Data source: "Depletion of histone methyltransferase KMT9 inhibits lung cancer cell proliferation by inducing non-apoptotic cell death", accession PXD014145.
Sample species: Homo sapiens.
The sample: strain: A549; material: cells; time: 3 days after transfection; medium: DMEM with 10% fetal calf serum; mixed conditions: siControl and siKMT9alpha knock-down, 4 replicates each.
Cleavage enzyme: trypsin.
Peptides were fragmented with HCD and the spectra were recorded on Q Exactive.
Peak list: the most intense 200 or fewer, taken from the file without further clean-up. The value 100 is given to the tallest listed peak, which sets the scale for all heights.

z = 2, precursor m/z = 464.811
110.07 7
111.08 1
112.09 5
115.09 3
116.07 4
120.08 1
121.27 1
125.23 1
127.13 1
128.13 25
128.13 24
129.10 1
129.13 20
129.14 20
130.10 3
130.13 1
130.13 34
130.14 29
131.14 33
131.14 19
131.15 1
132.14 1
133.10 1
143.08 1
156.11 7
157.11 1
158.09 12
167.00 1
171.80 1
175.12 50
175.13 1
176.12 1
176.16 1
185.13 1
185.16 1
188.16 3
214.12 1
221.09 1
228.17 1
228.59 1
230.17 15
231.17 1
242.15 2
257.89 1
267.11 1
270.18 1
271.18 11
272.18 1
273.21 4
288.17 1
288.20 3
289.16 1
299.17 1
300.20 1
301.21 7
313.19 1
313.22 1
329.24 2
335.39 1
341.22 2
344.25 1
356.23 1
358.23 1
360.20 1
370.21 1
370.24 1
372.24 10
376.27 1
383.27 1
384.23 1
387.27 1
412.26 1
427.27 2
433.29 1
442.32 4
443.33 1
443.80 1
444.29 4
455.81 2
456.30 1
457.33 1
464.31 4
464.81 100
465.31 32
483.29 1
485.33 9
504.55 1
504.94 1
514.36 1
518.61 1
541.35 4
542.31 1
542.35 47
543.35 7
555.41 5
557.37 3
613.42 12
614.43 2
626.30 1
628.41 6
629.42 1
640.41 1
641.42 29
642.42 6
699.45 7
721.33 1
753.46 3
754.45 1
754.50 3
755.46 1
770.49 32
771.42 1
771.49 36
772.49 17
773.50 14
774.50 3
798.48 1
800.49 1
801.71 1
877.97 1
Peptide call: (+229.16)-AALGVLR (confidence 0.99)
Modifications: a TMT 6/10/11-plex tag on the N-terminus
Elemental formula: C39[13C]4H78N11[15N]O10
Bond coverage: 6 of 6
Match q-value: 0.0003
Protein match: NADPH:adrenodoxin oxidoreductase, mitochondrial (FDXR, P22570)
Residues: 210-216
Neutral mass: 927.607 Da
Residues the ladder does not order: none
Annotation:
112.09 Imm-R-NH3
127.13 tag reporter
128.13 tag reporter
128.13 tag reporter
129.13 tag reporter
129.14 tag reporter
130.13 tag reporter
130.13 tag reporter
130.14 tag reporter
131.14 tag reporter
131.14 tag reporter
131.15 tag reporter
132.14 tag reporter isotope
157.11 y1-H2O
158.09 y1-NH3
175.12 y1
176.12 y1 isotope
185.13 internal AL
230.17 intact tag
231.17 intact tag isotope
242.15 internal ALG
270.18 internal LGV
271.18 y2-NH3
272.18 y2-NH3 isotope
273.21 a1
288.20 y2
301.21 b1
341.22 internal ALGV
344.25 a2
370.24 y3-NH3
372.24 b2
383.27 internal LGVL
387.27 y3
427.27 y4-NH3
444.29 y4
455.81 precursor-H2O++
456.30 precursor-NH3++
457.33 a3
464.81 precursor++
465.31 precursor++ isotope
485.33 b3
514.36 a4
542.35 b4
543.35 b4 isotope
557.37 y5
613.42 a5
614.43 a5 isotope
628.41 y6
629.42 y6 isotope
641.42 b5
642.42 b5 isotope
754.50 b6